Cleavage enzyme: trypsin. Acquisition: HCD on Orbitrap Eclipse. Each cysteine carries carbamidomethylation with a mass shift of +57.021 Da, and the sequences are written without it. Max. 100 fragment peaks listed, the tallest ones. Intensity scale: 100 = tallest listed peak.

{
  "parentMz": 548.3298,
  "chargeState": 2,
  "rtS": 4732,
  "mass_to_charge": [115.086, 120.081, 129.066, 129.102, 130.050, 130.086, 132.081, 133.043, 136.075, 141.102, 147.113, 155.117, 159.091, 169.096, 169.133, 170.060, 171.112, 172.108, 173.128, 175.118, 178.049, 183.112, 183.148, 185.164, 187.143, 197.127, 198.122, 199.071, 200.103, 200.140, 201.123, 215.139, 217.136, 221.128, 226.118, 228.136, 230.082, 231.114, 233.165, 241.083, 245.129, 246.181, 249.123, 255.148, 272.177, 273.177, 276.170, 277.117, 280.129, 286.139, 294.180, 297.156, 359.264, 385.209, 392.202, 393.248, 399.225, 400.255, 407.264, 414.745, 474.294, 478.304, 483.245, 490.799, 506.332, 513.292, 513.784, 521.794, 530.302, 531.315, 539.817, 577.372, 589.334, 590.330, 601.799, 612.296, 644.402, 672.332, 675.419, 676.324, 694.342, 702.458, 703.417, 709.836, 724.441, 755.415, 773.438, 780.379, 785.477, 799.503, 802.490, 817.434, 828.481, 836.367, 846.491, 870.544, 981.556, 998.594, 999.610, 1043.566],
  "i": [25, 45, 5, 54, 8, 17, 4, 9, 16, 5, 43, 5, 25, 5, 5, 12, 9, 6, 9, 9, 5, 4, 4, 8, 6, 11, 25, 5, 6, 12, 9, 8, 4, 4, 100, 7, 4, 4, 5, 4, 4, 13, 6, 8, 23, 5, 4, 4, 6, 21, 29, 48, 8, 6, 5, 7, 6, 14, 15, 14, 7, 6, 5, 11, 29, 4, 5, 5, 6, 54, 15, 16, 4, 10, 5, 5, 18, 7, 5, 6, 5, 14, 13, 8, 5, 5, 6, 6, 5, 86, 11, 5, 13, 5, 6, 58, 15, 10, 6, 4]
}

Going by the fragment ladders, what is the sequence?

The uncharged mass of the precursor at m/z 548.3298 (2+) is 1094.645 Da.

y series from the C-terminal end, starting value H2O + H+ (19.018):
y1 147.113: +128.095 = K
y2 294.180: +147.067 = F
y3 393.248: +99.068 = V
y4 506.332: +113.084 = L/I
y6 702.458: +196.126 = perhaps P + V (order unknown)
y7 799.503: +97.045 = P
y8 870.544: +71.041 = A
y9 998.594: +128.050 = Q
Taking the last y ion from MH+ leaves 97.06 = P

b-ion ladder, read starting at the N-terminus, from a single proton (1.007):
b2 226.118: +225.111 = perhaps P + Q (order unknown)
b3 297.156: +71.038 = A
b 590.330: +293.174 = perhaps H + R (order unknown)
b 703.417: +113.087 = L/I
b 802.490: +99.073 = V
The gap from the last b ion to the whole peptide (MH+, less water) is 275.15, which corresponds to perhaps F + K (order unknown)

Combined: PQAP[196.126 Da]LVFK. These steps give only the mass of each gap. L = Leu or Ile.

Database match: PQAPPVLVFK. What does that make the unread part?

PV accounts for the 196.126 gap (calc. 196.121).
The peptide's calculated mass is 1094.649 Da.

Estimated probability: 99%
Assigned peaks: 120.081 = immonium F; 129.102 = y_1-H2O; 130.086 = y_1-NH3; 141.102 = int(AP-CO); 147.113 = y_1; 169.096 = int(AP); 169.133 = int(PV-CO); 172.108 = int(QA-CO); 197.127 = int(PV); 198.122 = a_2; 200.103 = int(QA); 226.118 = b_2; 276.170 = y_2-H2O; 280.129 = b_3-NH3; 294.180 = y_2; 297.156 = b_3; 393.248 = y_3; 400.255 = y_7 2+; 407.264 = int(PPVL); 506.332 = y_4; 539.817 = precursor-NH3 2+; 590.330 = b_6; 675.419 = a_7; 702.458 = y_6; 703.417 = b_7; 799.503 = y_7; 802.490 = b_8; 870.544 = y_8; 998.594 = y_9